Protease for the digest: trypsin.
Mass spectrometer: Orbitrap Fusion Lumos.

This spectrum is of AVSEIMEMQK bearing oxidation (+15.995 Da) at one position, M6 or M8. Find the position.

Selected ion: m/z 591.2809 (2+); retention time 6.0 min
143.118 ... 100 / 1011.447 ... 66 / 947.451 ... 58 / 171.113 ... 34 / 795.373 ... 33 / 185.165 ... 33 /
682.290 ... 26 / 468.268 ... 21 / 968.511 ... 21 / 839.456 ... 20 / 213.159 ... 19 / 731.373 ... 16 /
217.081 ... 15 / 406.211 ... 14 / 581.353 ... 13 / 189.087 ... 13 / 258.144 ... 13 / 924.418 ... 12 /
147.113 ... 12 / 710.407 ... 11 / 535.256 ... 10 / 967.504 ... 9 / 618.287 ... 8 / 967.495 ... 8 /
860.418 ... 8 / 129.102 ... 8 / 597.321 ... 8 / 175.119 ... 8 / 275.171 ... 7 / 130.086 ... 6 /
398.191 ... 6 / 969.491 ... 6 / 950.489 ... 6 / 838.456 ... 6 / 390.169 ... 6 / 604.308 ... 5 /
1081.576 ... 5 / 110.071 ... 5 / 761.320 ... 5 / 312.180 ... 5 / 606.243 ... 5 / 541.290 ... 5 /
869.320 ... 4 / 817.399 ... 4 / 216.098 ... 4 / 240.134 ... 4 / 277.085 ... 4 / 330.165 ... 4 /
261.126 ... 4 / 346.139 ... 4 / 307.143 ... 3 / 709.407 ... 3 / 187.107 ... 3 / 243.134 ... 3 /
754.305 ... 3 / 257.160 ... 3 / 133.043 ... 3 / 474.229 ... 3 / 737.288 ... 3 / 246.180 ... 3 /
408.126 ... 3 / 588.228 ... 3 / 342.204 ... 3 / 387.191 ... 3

Localization to M6 is in line with y3 at 406.211 and y4 at 535.256; localization to M8 is not. The modification resides on M6; written in full, AVSEIM(ox)EMQK.

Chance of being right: 0.99
Matched peaks:
- 143.118: a2
- 1011.447: y8
- 947.451: y8-CH4SO
- 171.113: b2
- 795.373: y6
- 682.290: y5
- 731.373: y6-CH4SO
- 217.081: SE internal
- 406.211: y3
- 189.087: SE-CO internal
- 258.144: b3
- 924.418: y7
- 147.113: y1
- 535.256: y4
- 618.287: y5-CH4SO
- 860.418: y7-CH4SO
- 129.102: y1-H2O
- 275.171: y2
- 130.086: y1-NH3
- 398.191: y6^2+
- 390.169: EIM(ox) internal
- 240.134: b3-H2O
- 277.085: M(ox)E internal
- 330.165: SEI internal
- 261.126: IM(ox) internal
- 187.107: VS internal
- 243.134: EI internal
- 257.160: y2-H2O
- 408.126: M(ox)EM internal
- 387.191: b4
Probable co-eluting peptide: VLEEQIGVHR (2+, m/z 590.33): y1 175.119, b2 213.159, y2 312.180, b3 342.204, y4 468.268, y5 581.353, y6 709.407, y7 838.456, y8 967.495